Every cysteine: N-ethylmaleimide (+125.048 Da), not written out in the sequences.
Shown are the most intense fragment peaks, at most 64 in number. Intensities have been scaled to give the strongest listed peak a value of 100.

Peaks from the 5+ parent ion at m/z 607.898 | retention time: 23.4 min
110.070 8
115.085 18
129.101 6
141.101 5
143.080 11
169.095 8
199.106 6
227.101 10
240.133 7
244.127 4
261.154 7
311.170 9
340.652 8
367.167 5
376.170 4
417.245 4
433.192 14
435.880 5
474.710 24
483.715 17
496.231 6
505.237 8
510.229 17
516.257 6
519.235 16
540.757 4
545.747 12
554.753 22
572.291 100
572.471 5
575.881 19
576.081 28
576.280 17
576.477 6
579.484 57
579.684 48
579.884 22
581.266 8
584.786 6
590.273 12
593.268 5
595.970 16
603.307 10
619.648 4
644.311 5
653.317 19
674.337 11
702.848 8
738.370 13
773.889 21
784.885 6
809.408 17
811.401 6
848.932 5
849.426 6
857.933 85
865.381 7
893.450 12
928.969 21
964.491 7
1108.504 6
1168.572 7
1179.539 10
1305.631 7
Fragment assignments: y(17)+++ = 572.29; y(17)++ = 857.93; y(29)^5 = 579.48; y(29)^5 M+1 = 579.68; b(11)++ = 554.75; y(29)^5 M+2 = 579.88; y(19)++ = 928.97; y(15)++ = 773.89; y(12)++ = 653.32; a(2)+ = 115.09; y(11)-NH3++ = 576.28; y(16)++ = 809.41; y(18)+++ = 595.97; y(14)++ = 738.37; b(11)-H2O++ = 545.75; b(12)++ = 590.27; y(18)++ = 893.45; b(2)+ = 143.08; y(7)+ = 674.34; int PE = 227.10; b(12)+ = 1179.54; y(6)+ = 603.31; int AAAP = 311.17; int AP = 169.10; y(13)++ = 702.85; Imm-H = 110.07; y(20)++ = 964.49; y(11)+ = 1168.57; y(12)+ = 1305.63; y(2)+ = 261.15; b(3)+ = 240.13; y(15)+++ = 516.26; y(17)-NH3++ = 849.43; int PE-CO = 199.11; y(8)+ = 811.40; b(11)+ = 1108.50; y(1)-H2O+ = 129.10; y(11)++ = 584.79; y(17)-H2O++ = 848.93; y(12)+++ = 435.88; y(12)-H2O++ = 644.31; int AP-CO = 141.10; int PETQH = 593.27; y(19)+++ = 619.65; y(4)+ = 417.25; y(2)-NH3+ = 244.13
Match: AAPETQHSANTAAAPAAAVHTQQHAGEGVNK (99%)
Matched intensity: 78%
Cleavages seen: 17 of 30
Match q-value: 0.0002
Protein: BY PROTMAP: gi|647399240|emb|CDR43805.1| RHTO0S08e06018g1_1 [Rhodosporidium toruloides] (FGENESH: predicted gene_5.502, A0A0K3CIN7)
Location: 3-33
Species: Rhodotorula toruloides
Specificity: one end was not made by the enzyme
Residues the ladder does not order: E4-T11, T21-Q23, G26-E27, G28-V29, N30-K31

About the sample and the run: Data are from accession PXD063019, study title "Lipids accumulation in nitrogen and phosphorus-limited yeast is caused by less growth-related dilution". Species in the dataset: Yarrowia lipolytica and Rhodotorula toruloides. The sample: strain: IFO0880; material: cells; method: label-free data-dependent acquisition, Orbitrap Fusion Lumos. Digest: trypsin. The peptide ions were fragmented by HCD.